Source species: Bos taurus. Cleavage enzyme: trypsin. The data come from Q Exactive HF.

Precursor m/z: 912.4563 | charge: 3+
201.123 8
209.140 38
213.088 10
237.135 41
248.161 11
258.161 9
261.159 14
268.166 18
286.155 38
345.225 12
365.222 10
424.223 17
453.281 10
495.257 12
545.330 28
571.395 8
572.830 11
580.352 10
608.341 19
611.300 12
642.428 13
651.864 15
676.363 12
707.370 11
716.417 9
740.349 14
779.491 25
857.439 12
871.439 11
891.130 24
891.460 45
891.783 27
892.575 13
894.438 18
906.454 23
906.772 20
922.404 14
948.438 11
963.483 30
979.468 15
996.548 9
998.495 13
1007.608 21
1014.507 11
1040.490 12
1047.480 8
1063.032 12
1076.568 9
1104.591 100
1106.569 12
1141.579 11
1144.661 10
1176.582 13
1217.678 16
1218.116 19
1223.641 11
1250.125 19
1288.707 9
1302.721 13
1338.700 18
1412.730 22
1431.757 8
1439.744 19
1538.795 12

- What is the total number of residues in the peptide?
  The peptide has 24 residues.

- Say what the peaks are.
  345.23: y3 +LGR
571.40: y5 +LI
642.43: y6 +A
779.49: y7 +H
892.58: y8 +I
1007.61: y9 +D
1144.66: y10 +H
572.83: y10^2+
1302.72: y12 +GT
651.86: y12^2+
1431.76: y13 +E
1063.03: y19^2+
1176.58: y21^2+ +NL
1250.13: y22^2+ +M[Oxidation]
237.14: b2 +HV
611.30: b5 +M[Oxidation]NL
740.35: b6 +E
1040.49: b9 +SVN
922.40: b16^2+
1047.48: b18^2+ +IH
707.37: y13-H2O^2+
1218.12: y22-CH4SO^2+
209.14: a2
891.13: precursor-CH4SO^3+
906.45: precursor-H2O^3+
906.77: precursor-NH3^3+
891.46: precursor-CH4SO^3+ iso1

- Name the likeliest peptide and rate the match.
  HVM[Oxidation]NLESVNTYEGTHDIHALILGR
Reliability: 0.99